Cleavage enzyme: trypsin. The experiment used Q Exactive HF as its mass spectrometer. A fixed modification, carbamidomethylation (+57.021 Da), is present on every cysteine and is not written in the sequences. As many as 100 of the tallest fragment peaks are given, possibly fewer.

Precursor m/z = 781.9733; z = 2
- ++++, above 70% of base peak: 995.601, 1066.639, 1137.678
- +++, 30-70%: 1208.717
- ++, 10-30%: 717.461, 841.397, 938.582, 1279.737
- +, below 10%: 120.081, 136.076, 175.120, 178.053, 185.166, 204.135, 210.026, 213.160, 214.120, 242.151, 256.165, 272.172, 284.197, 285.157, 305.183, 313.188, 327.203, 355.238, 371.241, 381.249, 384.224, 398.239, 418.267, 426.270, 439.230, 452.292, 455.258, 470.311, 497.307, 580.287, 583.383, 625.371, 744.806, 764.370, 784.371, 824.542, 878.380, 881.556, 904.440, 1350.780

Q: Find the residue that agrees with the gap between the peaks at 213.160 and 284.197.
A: For a gap of 71.037, the match is alanine (A), with residue mass 71.037.

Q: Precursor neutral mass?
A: The expression (m/z − 1.00728) × 2 evaluates to 1561.932 Da.

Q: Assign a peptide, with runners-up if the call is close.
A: VLAAAAAGGGGALLVVPR - 99%

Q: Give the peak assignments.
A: 175.120 (y1); 185.166 (a2); 213.160 (b2); 214.120 (internal AAA); 242.151 (internal GAL); 256.165 (internal LAA); 272.172 (y2); 284.197 (b3); 285.157 (internal AAAA); 327.203 (internal LAAA); 355.238 (b4); 371.241 (y3); 426.270 (b5); 470.311 (y4); 497.307 (b6); 625.371 (b8); 824.542 (y8); 881.556 (y9); 938.582 (y10); 995.601 (y11); 1066.639 (y12); 1137.678 (y13); 1208.717 (y14); 1279.737 (y15); 1350.780 (y16)

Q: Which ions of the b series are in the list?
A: b2, b3, b4, b5, b6 and b8.

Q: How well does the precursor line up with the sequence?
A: Using the theoretical m/z of 781.9725, one obtains an error of +1.0 ppm.